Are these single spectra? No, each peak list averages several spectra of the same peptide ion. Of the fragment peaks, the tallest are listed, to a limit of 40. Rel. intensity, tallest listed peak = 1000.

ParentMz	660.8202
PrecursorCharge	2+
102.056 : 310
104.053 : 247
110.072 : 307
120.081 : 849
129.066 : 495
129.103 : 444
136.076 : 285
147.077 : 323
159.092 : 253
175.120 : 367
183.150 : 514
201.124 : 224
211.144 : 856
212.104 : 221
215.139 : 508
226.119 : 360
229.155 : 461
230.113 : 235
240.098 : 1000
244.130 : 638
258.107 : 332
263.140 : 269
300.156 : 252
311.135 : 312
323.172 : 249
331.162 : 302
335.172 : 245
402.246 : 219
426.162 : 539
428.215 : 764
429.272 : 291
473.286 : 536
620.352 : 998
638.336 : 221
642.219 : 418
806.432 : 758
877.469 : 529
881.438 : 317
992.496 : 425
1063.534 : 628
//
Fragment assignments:
240.10	b2-H2O
620.35	y5
120.08	immonium F
806.43	y6
1063.53	y9
426.16	b4-H2O
473.29	y4
877.47	y7
992.50	y8
175.12	y1
258.11	b2
311.14	b3-H2O
102.06	a1
159.09	immonium W
230.11	a2
402.25	y3
Putative peptide: EQADAWFALNR - 99%
Modifications: none
Formula: C59H85N17O18
Explained intensity: 47%
Bond coverage: 8 of 10
Order taken from the database: E1-Q2, L9-N10

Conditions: The material is from Escherichia coli. Fragmentation was done with HCD.